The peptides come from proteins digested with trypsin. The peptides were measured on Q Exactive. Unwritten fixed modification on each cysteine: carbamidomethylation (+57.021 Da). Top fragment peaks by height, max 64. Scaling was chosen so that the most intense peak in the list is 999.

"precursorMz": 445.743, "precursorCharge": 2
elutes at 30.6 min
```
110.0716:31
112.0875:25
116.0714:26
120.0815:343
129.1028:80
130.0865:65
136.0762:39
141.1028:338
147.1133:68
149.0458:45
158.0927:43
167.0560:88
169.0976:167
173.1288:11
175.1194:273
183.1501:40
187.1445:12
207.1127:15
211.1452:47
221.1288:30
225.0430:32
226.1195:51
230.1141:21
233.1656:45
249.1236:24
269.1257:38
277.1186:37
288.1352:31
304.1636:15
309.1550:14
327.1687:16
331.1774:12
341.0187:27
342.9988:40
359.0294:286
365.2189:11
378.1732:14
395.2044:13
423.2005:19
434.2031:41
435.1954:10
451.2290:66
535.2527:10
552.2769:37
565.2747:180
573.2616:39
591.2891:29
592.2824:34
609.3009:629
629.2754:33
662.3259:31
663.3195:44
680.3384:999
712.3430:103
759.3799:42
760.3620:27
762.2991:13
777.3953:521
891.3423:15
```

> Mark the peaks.
175.1194 -> y1 | 304.1636 -> y2 | 451.2290 -> y3 | 552.2769 -> y4 | 609.3009 -> y5 | 680.3384 -> y6 | 777.3953 -> y7 | 211.1452 -> b2 | 158.0927 -> y1-NH3 | 434.2031 -> y3-NH3 | 535.2527 -> y4-NH3 | 591.2891 -> y5-H2O | 592.2824 -> y5-NH3 | 662.3259 -> y6-H2O | 663.3195 -> y6-NH3 | 759.3799 -> y7-H2O | 760.3620 -> y7-NH3 | 183.1501 -> a2 | 141.1028 -> int. PA-CO | 169.0976 -> int. PA | 221.1288 -> int. TF-CO | 226.1195 -> int. PAG | 230.1141 -> int. AGT | 249.1236 -> int. TF | 277.1186 -> int. FE | 327.1687 -> int. PAGT | 112.0875 -> imm R-NH3 | 120.0815 -> imm F

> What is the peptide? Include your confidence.
IPAGTFER - 0.99

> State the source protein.
Conjugal transfer protein (HMPREF9195_01174, A0AA87NQM9, Treponema medium), residues 41 to 48.

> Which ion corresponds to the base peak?
What appears at m/z 680.3384 is y6, namely the last 6 residues (AGTFER), charge 1+.

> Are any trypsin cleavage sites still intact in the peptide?
No missed cleavages.